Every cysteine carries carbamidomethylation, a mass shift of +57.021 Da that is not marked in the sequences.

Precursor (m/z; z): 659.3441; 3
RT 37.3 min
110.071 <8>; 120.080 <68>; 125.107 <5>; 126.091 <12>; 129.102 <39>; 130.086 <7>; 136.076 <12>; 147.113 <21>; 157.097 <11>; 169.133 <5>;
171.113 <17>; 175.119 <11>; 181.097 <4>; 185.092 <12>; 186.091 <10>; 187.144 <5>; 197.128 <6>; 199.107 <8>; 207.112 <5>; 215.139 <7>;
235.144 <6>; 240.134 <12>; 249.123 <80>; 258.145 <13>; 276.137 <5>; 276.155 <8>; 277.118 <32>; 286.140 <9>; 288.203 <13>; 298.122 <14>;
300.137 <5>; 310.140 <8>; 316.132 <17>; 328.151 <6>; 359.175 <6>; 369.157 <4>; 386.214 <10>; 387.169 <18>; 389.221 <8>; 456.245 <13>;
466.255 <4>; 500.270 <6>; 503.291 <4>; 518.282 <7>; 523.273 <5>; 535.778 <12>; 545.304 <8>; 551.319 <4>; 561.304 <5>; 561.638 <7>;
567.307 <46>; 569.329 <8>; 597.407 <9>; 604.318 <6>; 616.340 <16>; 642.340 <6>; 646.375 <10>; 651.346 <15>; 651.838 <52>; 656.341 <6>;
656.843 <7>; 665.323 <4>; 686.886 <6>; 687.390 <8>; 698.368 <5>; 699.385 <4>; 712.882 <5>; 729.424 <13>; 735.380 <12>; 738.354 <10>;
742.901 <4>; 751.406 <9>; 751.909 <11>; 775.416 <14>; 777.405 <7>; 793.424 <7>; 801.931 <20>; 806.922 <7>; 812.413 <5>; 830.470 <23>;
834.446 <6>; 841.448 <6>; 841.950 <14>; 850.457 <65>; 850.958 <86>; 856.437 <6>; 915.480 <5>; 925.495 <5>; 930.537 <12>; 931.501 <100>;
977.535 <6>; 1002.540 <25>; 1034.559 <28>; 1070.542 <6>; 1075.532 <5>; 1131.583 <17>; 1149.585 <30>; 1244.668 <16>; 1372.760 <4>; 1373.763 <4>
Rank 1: FEPTEKIENIEKEIEK, low, 50%; FEPTEKIENIEKELEK, low, 50%
Leucine and isoleucine cannot be told apart here.
Neutral mass: 1975.010 Da
Ions assigned (best match): F immonium = 120.080, y1-H2O = 129.102, y1-NH3 = 130.086, y1 = 147.113, a2 = 249.123, y2-H2O = 258.145, y2 = 276.155, b2 = 277.118, int. EPT-H2O = 310.140, int. EPT = 328.151, int. PTEK = 456.245, y4-H2O = 500.270, y4 = 518.282, y14^3+ = 567.307, int. PTEKI = 569.329, y5 = 646.375, y11^2+ = 686.886, y11^2+ M+1 = 687.390, int. PTEKIE = 698.368, y12-NH3^2+ = 742.901, y12^2+ = 751.406, y12^2+ M+1 = 751.909, y6 = 775.416, y13-NH3^2+ = 793.424, y13^2+ = 801.931, y14-H2O^2+ = 841.448, y14^2+ = 850.457, y14^2+ M+1 = 850.958, y8 = 1002.540, y9 = 1131.583, y10 = 1244.668, y11 = 1372.760, y11 M+1 = 1373.763
Likely co-fragmented peptide: SPMAPVTMGLASR, 2+, precursor 659.33. Ions: y1 = 175.119, b2 = 185.092, b3 = 316.132, b4 = 387.169, y5 = 503.291, y7 = 735.380, y8 = 834.446, y9 = 931.501

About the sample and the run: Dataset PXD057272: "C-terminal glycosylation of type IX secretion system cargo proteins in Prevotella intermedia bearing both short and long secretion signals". Sample origin: Prevotella intermedia ATCC 25611 = DSM 20706. Experimental condition: strain: ATCC 25611; medium: brain-heart infusion and tryptic soy broth with hemin, vitamin K and cysteine; time: 24 h growth. Digestion was done with trypsin. The instrument in this experiment was Orbitrap Fusion Lumos.